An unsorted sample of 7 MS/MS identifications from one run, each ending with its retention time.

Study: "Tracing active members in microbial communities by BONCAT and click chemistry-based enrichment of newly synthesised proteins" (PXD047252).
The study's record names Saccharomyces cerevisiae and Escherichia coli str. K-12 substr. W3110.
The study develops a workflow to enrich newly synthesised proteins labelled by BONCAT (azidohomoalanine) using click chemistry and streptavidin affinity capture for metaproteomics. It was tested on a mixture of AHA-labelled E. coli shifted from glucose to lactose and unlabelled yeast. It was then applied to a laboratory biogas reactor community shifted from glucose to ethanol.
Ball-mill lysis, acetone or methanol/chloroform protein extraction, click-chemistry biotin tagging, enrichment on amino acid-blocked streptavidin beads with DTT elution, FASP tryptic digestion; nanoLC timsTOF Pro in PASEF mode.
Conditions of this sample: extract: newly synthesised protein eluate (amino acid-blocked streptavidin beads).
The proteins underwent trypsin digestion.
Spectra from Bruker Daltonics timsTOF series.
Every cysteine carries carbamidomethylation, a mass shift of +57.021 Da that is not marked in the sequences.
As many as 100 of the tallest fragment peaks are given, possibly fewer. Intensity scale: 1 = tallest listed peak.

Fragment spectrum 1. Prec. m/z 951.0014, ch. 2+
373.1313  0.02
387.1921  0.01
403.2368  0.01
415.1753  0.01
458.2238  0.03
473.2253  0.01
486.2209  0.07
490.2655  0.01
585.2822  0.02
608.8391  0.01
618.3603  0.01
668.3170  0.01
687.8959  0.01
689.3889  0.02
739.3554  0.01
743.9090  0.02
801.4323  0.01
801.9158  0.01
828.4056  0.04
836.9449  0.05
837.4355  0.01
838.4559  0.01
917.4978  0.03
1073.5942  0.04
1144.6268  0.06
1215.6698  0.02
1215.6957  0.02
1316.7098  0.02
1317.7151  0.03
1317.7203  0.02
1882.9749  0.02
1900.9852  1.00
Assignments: 403.2368 -> y_3 +EVR | 490.2655 -> y_4 +S | 618.3603 -> y_5 +K | 689.3889 -> y_6 +A | 917.4978 -> y_8 +EV | 1073.5942 -> y_10 +GV | 1144.6268 -> y_11 +A | 1215.6698 -> y_12 +A | 1316.7098 -> y_13 +T | 743.9090 -> y_15 2+ +AV | 801.4323 -> y_16 2+ +D | 836.9449 -> y_17 2+ +A | 415.1753 -> b_4 | 486.2209 -> b_5 +A | 585.2822 -> b_6 +V | 828.4056 -> b_9 +TAA | 668.3170 -> b_7-H2O | 739.3554 -> b_8-H2O | 458.2238 -> a_5 | 1900.9852 -> prec | 1317.7151 -> y_13 M+1 | 1317.7203 -> y_13 M+1
Top candidate: DIADAVTAAGVEVAKSEVR
Estimated confidence: very high, 99%
Eluted at 38.9 min

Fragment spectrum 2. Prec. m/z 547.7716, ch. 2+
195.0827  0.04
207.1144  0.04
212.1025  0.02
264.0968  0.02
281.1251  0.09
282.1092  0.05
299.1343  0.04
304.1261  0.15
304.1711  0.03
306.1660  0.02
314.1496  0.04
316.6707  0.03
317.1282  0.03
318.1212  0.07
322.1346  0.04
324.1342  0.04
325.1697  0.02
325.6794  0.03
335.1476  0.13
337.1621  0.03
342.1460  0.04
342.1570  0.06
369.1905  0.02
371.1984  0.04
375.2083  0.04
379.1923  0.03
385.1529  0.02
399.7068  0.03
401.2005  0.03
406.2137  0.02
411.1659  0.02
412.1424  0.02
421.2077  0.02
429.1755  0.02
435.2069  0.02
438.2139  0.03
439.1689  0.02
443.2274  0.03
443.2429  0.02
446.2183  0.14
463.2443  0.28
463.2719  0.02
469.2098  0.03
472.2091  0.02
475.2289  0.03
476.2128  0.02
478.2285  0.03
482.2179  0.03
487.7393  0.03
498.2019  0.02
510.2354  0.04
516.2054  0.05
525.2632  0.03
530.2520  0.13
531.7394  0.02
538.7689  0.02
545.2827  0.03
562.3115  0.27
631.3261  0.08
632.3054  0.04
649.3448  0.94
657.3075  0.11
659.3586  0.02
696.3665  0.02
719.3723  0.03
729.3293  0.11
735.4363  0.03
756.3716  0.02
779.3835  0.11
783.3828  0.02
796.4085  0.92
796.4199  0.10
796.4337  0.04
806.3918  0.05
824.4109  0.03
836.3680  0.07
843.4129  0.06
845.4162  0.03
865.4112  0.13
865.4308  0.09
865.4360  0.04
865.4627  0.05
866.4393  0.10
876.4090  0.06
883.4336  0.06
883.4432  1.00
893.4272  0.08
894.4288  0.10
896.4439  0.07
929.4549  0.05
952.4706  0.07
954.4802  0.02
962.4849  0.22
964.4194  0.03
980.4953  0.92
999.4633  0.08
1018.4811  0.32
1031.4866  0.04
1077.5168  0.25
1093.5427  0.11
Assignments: 335.1476 -> y_2 +CR | 463.2443 -> y_3 +K | 562.3115 -> y_4 +V | 649.3448 -> y_5 +S | 796.4085 -> y_6 +F | 883.4432 -> y_7 +S | 980.4953 -> y_8 +P | 212.1025 -> b_2 +NP | 299.1343 -> b_3 +S | 632.3054 -> b_6 +FSV | 318.1212 -> y_2-NH3 | 446.2183 -> y_3-NH3 | 545.2827 -> y_4-NH3 | 631.3261 -> y_5-H2O | 779.3835 -> y_6-NH3 | 865.4360 -> y_7-H2O | 962.4849 -> y_8-H2O | 281.1251 -> b_3-H2O | 282.1092 -> b_3-NH3 | 429.1755 -> b_4-NH3 | 516.2054 -> b_5-NH3 | 538.7689 -> prec-H2O 2+ | 421.2077 -> int(SFSV) | 475.2289 -> int(SVKC)
Top candidate: NPSFSVKCR
Estimated confidence: very high, 99%
Eluted at 16.8 min

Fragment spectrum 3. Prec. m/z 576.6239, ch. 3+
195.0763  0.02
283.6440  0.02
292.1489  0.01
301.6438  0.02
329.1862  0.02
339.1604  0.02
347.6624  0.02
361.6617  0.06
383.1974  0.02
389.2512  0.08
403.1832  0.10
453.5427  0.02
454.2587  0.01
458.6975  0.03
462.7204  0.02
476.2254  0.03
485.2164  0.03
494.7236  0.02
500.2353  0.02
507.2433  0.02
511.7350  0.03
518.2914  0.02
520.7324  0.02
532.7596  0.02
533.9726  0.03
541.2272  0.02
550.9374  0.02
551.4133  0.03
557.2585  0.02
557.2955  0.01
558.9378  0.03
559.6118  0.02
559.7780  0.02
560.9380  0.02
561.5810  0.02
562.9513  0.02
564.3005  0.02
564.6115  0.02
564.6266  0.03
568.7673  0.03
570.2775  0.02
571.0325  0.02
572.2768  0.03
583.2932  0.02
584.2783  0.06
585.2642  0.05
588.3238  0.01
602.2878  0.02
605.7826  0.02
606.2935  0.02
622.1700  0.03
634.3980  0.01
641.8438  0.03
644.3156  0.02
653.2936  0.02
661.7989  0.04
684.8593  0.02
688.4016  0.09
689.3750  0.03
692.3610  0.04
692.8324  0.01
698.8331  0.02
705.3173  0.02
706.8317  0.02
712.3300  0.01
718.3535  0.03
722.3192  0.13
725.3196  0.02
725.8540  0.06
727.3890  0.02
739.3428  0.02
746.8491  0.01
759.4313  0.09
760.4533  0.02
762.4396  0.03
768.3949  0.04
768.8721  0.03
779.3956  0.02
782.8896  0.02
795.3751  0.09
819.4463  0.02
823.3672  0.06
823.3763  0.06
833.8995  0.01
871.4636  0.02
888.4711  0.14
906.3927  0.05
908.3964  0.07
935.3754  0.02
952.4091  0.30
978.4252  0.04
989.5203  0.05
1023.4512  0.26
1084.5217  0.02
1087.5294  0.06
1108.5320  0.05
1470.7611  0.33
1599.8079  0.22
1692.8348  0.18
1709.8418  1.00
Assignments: 389.2512 -> y_3 +LTR | 518.2914 -> y_4 +E | 688.4016 -> y_6 +LG | 759.4313 -> y_7 +A | 888.4711 -> y_8 +E | 989.5203 -> y_9 +T | 641.8438 -> y_11 2+ +RH | 692.3610 -> y_12 2+ +T | 1470.7611 -> y_13 +S | 1599.8079 -> y_14 +E | 602.2878 -> b_5 | 301.6438 -> b_5 2+ | 739.3428 -> b_6 +H | 485.2164 -> b_8 2+ +TE | 520.7324 -> b_9 2+ +A | 605.7826 -> b_11 2+ +LG | 557.2955 -> y_5-H2O | 871.4636 -> y_8-NH3 | 584.2783 -> b_5-H2O | 585.2642 -> b_5-NH3 | 722.3192 -> b_6-NH3 | 361.6617 -> b_6-NH3 2+ | 823.3672 -> b_7-NH3 | 952.4091 -> b_8-NH3 | 476.2254 -> b_8-H2O 2+ | 1023.4512 -> b_9-NH3 | 511.7350 -> b_9-H2O 2+ | 568.7673 -> b_10-NH3 2+ | 661.7989 -> b_12-NH3 2+ | 718.3535 -> b_13-NH3 2+ | 768.8721 -> b_14-NH3 2+
Top candidate: QESTRHTEALGELTR
Estimated confidence: very high, 99%
Eluted at 17.8 min

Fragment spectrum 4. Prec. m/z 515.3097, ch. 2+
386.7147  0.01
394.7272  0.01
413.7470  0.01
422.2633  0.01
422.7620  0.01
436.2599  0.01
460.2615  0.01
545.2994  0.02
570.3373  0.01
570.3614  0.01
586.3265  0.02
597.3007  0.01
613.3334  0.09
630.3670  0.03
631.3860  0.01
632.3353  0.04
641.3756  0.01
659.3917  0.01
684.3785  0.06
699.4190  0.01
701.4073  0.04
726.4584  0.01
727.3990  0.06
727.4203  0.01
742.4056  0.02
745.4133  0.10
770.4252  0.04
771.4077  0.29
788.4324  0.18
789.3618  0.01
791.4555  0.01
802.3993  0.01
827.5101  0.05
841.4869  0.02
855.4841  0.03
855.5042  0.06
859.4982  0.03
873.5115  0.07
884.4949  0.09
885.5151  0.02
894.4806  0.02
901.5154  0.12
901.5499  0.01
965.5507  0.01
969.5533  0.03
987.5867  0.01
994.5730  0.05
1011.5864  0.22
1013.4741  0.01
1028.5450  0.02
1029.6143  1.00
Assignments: 460.2615 -> y_3 +RER | 630.3670 -> y_5 +GI | 701.4073 -> y_6 +A | 788.4324 -> y_7 +S | 394.7272 -> y_7 2+ | 901.5154 -> y_8 +I | 570.3614 -> b_6 | 726.4584 -> b_7 +R | 855.5042 -> b_8 +E | 613.3334 -> y_5-NH3 | 684.3785 -> y_6-NH3 | 770.4252 -> y_7-H2O | 771.4077 -> y_7-NH3 | 884.4949 -> y_8-NH3 | 827.5101 -> a_8 | 1029.6143 -> prec
Top candidate: KISAGIRER
Estimated confidence: very high, 99%
Eluted at 14.3 min

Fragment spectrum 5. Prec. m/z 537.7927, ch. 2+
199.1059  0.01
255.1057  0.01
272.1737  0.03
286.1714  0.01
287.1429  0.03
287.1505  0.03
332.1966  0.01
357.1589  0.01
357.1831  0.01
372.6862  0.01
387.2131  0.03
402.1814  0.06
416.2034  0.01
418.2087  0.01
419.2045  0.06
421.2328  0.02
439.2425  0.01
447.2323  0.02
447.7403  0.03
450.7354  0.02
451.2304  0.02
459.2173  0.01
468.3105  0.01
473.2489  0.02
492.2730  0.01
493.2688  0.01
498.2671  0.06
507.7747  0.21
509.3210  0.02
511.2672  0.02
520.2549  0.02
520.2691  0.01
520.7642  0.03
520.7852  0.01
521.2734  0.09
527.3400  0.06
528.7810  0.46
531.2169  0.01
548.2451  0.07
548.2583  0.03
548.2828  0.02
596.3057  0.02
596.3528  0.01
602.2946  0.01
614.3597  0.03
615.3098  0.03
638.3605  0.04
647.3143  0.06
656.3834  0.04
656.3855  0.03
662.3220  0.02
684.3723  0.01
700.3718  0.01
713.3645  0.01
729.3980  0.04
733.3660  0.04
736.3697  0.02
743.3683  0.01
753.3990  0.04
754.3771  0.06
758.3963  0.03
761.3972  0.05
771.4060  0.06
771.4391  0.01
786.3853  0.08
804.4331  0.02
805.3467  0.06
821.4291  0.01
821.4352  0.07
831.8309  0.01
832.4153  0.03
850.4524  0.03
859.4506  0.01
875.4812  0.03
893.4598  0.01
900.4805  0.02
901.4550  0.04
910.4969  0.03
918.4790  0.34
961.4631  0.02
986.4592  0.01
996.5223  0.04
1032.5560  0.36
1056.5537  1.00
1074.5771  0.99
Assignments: 272.1737 -> y_2 +PR | 527.3400 -> y_4 +VR | 656.3834 -> y_5 +E | 771.4060 -> y_6 +D | 419.2045 -> b_3 +FRD | 548.2451 -> b_4 +E | 647.3143 -> b_5 +V | 900.4805 -> b_7 +RP | 450.7354 -> b_7 2+ | 753.3990 -> y_6-H2O | 754.3771 -> y_6-NH3 | 910.4969 -> y_7-NH3 | 286.1714 -> b_2-H2O | 287.1505 -> b_2-NH3 | 402.1814 -> b_3-NH3 | 531.2169 -> b_4-NH3 | 786.3853 -> b_6-NH3 | 520.2549 -> a_4 | 528.7810 -> prec-H2O 2+ | 1074.5771 -> prec
Top candidate: FRDEVRPR
Estimated confidence: very high, 99%
Eluted at 14.4 min

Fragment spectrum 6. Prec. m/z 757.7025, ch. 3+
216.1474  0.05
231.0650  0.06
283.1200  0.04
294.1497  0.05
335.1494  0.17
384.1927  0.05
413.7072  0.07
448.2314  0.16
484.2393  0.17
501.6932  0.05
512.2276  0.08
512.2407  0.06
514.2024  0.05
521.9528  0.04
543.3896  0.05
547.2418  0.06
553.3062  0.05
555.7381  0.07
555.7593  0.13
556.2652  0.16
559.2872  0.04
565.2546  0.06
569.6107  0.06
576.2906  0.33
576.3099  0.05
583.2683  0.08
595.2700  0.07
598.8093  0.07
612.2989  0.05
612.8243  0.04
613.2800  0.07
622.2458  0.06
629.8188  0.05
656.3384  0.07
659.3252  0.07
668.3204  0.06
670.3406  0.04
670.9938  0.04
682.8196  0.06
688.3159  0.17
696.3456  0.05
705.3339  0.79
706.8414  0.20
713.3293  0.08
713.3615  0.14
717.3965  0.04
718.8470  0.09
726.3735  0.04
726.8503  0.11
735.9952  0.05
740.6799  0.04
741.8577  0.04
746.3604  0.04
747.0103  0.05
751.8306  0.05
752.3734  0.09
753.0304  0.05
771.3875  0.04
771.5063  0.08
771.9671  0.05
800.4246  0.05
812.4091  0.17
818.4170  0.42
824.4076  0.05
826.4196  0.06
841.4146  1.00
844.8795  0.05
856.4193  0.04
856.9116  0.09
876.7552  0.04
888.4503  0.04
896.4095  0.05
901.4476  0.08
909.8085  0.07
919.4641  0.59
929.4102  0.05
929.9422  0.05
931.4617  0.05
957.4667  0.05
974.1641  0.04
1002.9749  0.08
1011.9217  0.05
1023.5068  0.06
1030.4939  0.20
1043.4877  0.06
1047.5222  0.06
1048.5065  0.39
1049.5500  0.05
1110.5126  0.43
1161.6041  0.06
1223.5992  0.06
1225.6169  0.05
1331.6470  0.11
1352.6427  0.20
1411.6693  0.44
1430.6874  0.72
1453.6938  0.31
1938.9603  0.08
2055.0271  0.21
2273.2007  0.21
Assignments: 335.1494 -> y_2 +CR | 448.2314 -> y_3 +L | 576.2906 -> y_4 +Q | 705.3339 -> y_5 +E | 818.4170 -> y_6 +L | 919.4641 -> y_7 +T | 1048.5065 -> y_8 +E | 1161.6041 -> y_9 +I | 1430.6874 -> y_12 +PGD | 656.3384 -> b_6 | 713.3615 -> b_7 +G | 841.4146 -> b_8 +Q | 1110.5126 -> b_11 +PGD | 555.7593 -> b_11 2+ | 1223.5992 -> b_12 +I | 612.2989 -> b_12 2+ | 1352.6427 -> b_13 +E | 1453.6938 -> b_14 +T | 688.3159 -> y_5-NH3 | 901.4476 -> y_7-H2O | 1030.4939 -> y_8-H2O | 706.8414 -> y_12-H2O 2+ | 547.2418 -> b_11-NH3 2+ | 613.2800 -> int(PGDIET) | 556.2652 -> b_11 2+ M+1
Top candidate: ALERGEGQPGDIETLEQLCR
Estimated confidence: very high, 99%
Eluted at 30.7 min

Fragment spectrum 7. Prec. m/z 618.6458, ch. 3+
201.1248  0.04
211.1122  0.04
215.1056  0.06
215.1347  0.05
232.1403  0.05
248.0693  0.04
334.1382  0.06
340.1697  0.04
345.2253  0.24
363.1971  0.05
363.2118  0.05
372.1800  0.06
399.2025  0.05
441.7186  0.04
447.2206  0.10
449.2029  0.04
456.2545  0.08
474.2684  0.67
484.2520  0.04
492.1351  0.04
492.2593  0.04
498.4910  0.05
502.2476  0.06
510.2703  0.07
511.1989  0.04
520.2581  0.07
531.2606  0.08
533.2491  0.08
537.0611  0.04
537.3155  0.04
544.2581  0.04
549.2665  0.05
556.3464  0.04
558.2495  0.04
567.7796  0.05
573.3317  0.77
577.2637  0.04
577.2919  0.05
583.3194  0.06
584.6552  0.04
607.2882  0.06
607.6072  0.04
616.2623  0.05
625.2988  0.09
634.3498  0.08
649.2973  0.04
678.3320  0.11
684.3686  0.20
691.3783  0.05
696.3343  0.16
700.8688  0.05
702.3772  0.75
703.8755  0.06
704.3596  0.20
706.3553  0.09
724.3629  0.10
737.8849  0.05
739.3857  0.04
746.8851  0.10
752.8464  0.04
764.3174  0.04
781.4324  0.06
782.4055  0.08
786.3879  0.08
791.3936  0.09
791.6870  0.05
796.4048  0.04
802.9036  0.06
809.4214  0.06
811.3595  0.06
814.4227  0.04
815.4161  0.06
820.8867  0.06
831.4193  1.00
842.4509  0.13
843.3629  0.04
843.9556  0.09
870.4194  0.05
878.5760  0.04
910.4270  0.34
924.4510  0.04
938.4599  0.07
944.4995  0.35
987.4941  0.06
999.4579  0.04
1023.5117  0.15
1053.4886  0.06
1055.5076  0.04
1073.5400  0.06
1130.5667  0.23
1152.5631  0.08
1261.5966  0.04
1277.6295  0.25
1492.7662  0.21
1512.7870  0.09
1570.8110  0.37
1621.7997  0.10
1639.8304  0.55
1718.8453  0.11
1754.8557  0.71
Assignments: 232.1403 -> y_2 +GR | 345.2253 -> y_3 +L | 474.2684 -> y_4 +E | 573.3317 -> y_5 +V | 702.3772 -> y_6 +E | 831.4193 -> y_7 +E | 944.4995 -> y_8 +I | 1073.5400 -> y_9 +E | 1130.5667 -> y_10 +G | 1277.6295 -> y_11 +F | 1492.7662 -> y_13 +SK | 746.8851 -> y_13 2+ | 1639.8304 -> y_14 +F | 1754.8557 -> y_15 +D | 215.1056 -> b_2 +VD | 449.2029 -> b_4 +FS | 577.2919 -> b_5 +K | 724.3629 -> b_6 +F | 910.4270 -> b_8 +GE | 1023.5117 -> b_9 +I | 1152.5631 -> b_10 +E | 456.2545 -> y_4-H2O | 684.3686 -> y_6-H2O | 737.8849 -> y_13-H2O 2+ | 1621.7997 -> y_14-H2O | 706.3553 -> b_6-H2O | 567.7796 -> b_10-H2O 2+ | 802.9036 -> b_14-H2O 2+ | 334.1382 -> int(FGE) | 447.2206 -> int(FGEI) | 510.2703 -> int(FSKF)
Top candidate: VDFSKFGEIEEVELGR
Estimated confidence: very high, 99%
Eluted at 39.5 min